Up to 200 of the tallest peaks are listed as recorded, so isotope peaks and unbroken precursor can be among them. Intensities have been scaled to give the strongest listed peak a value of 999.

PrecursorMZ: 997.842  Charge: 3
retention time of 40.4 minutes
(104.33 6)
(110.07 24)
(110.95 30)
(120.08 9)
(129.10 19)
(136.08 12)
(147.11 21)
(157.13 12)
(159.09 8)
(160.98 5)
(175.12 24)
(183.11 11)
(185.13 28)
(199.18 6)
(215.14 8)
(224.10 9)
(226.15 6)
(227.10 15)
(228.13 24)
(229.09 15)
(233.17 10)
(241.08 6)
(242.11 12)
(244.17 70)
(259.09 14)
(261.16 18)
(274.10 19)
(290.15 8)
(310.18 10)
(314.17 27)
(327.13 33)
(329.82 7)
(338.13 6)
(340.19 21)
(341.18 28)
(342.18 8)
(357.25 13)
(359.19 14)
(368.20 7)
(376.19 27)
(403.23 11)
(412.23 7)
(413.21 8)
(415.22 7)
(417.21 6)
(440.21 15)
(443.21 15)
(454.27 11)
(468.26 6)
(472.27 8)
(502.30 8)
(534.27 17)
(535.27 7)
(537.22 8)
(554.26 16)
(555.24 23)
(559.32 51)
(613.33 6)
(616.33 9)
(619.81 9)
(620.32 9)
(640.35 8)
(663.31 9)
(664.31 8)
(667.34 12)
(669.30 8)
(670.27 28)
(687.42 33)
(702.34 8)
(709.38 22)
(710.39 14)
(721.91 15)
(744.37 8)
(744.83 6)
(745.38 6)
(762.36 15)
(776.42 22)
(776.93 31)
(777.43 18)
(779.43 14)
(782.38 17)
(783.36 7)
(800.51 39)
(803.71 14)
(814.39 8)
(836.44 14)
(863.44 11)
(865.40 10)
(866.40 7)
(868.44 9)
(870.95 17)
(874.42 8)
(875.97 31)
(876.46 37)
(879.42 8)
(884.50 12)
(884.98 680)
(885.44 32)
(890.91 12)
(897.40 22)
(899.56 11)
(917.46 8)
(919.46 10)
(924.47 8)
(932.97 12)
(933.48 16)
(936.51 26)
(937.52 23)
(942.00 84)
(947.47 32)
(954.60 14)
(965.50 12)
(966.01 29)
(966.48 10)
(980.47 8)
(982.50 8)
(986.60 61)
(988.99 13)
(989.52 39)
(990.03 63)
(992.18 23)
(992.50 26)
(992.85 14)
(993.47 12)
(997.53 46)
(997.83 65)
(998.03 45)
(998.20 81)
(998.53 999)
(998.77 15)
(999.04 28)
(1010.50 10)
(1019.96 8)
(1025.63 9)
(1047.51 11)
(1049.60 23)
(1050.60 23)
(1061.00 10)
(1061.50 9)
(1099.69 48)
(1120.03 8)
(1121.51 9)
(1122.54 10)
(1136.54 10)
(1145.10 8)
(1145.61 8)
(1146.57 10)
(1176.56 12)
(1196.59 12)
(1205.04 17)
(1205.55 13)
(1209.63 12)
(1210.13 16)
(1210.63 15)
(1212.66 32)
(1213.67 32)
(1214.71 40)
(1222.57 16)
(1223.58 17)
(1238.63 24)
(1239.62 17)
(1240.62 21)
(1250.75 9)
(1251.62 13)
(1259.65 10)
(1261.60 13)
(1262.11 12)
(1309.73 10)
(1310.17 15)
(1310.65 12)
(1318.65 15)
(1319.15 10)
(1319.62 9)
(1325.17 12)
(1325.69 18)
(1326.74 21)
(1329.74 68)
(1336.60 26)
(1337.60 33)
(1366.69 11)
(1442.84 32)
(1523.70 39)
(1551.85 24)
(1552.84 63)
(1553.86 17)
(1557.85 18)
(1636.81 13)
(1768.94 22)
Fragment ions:
147.11	y1 +K
244.17	y2 +P
357.25	y3 +L
954.60	y9
1025.63	y10 +A
1326.74	y12 +DW
870.95	y15^2 +HYN
1209.63	y20^2
1310.17	y22^2 +SN
274.10	b3 +SGE
702.34	b7
865.40	b8 +Y
1251.62	b11 +SWI
890.91	b15^2
1205.04	b21^2
1261.60	b22^2 +L
129.10	y1-H2O
1309.73	y12-NH3
1121.51	b10-NH3
992.18	parent-NH3^3
997.83	parent^3
110.07	imm. H
136.08	imm. Y
159.09	imm. W
866.40	b8 13C
1205.55	b21^2 13C
1210.13	y20^2 13C
1210.63	y20^2 13C2
Ranking: {"SGEVSNKYSWIHYNDWATVNGLLLPK": "90%"}
Calculated monoisotopic mass: 2990.4927 Da
Explained intensity: 10%
Bond coverage: 15 of 25
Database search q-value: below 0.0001
Protein match: Threonine synthase (Celly_0274, F0RH71)
Protein positions: 193-218
Taxon: Cellulophaga lytica
Observed mass: 2990.504 Da
Residues the ladder does not order: S1-E3, S5-N6, S9-I11, H12-N14, T18-G21

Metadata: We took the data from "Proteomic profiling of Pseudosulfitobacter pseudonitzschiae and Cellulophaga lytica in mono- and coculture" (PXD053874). Species in the dataset: Cellulophaga lytica and Pseudosulfitobacter pseudonitzschiae. Recorded for this sample: material: cells from agar colonies; medium: RMAR agar (1.2% agar). The protein sample was treated with trypsin for digestion. Instrument: Orbitrap Exploris 480, HCD.